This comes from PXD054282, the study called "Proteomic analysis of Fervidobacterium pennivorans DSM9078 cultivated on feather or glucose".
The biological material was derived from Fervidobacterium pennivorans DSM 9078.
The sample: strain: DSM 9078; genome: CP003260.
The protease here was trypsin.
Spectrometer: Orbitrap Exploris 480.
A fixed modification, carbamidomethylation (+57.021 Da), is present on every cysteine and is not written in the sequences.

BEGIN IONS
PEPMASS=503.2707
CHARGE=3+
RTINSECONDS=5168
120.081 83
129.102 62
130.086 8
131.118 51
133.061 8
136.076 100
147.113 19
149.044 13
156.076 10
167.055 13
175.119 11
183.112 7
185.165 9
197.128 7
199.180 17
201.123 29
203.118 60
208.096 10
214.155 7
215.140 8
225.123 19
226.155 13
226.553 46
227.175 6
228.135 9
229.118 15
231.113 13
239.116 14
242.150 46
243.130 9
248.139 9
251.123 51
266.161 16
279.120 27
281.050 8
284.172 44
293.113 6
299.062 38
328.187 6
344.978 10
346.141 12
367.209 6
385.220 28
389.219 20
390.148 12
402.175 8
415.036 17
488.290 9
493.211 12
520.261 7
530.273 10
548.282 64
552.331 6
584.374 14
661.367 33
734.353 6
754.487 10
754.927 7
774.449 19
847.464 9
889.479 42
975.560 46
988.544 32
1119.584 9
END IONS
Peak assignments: 147.11 = y1 +K, 284.17 = y2 +H, 385.22 = y3 +T, 548.28 = y4 +Y, 661.37 = y5 +I, 774.45 = y6 +L, 889.48 = y7 +D, 988.54 = y8 +V, 1119.58 = y9 +M, 242.15 = b2 +LQ, 389.22 = b3 +F, 520.26 = b4 +M, 734.35 = b6 +VD, 129.10 = y1-H2O, 130.09 = y1-NH3, 266.16 = y2-H2O, 367.21 = y3-H2O, 530.27 = y4-H2O, 225.12 = b2-NH3, 214.16 = a2, 199.18 = internal LI-CO, 201.12 = internal DL-CO, 227.18 = internal LI, 229.12 = internal DL, 239.12 = internal TH, 328.19 = internal VDL, 346.14 = internal MVD, 402.18 = internal YTH, 493.21 = internal FMVD, 120.08 = imm F, 136.08 = imm Y
Top candidate: LQFMVDLIYTHK - 0.99
Modified residues: none
Calculated mass: 1506.7905 Da
Error: -0.1 ppm
Matched intensity: 58%
Backbone bonds with an ion: 10 of 11
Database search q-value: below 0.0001
From protein: Carbohydrate ABC transporter substrate-binding protein, CUT1 family (Ferpe_0504, H9UAU9)
Taxon: Fervidobacterium pennivorans
Precursor neutral mass: 1506.790 Da
Residues whose order the peaks leave open: L1-Q2